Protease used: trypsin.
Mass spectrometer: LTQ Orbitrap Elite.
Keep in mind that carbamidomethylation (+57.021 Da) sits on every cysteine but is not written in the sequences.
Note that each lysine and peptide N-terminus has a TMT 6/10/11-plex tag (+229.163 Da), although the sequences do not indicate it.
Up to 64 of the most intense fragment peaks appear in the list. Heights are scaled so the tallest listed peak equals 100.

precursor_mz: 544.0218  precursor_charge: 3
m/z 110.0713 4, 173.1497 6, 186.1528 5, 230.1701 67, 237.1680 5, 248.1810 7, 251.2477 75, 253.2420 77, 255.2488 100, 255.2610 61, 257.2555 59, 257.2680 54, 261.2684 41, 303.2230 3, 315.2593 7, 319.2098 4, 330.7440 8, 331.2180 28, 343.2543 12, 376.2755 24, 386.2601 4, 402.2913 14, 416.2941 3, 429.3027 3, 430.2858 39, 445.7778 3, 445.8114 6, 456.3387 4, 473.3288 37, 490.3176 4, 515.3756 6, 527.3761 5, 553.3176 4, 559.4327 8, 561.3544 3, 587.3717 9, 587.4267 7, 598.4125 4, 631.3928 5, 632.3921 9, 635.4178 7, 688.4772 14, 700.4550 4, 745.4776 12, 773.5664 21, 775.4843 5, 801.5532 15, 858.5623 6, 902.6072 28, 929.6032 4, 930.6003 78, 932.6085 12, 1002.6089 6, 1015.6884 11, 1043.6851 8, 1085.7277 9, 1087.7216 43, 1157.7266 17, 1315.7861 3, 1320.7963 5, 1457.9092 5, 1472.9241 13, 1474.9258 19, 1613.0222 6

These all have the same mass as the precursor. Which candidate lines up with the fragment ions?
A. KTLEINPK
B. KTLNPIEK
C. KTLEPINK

The answer is A. Matched b and y fragment ions: 11 for A, 4 for B and 7 for C.

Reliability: 99%
Identified fragments:
m/z 376.28: y1+
m/z 473.33: y2+
m/z 237.17: y2++
m/z 587.37: y3+
m/z 700.46: y4+
m/z 587.43: b1+
m/z 688.48: b2+
m/z 801.55: b3+
m/z 930.60: b4+
m/z 1043.69: b5+
m/z 1157.73: b6+
m/z 559.43: a1+
m/z 773.57: a3+
m/z 902.61: a4+
m/z 1015.69: a5+
m/z 230.17: cleaved tag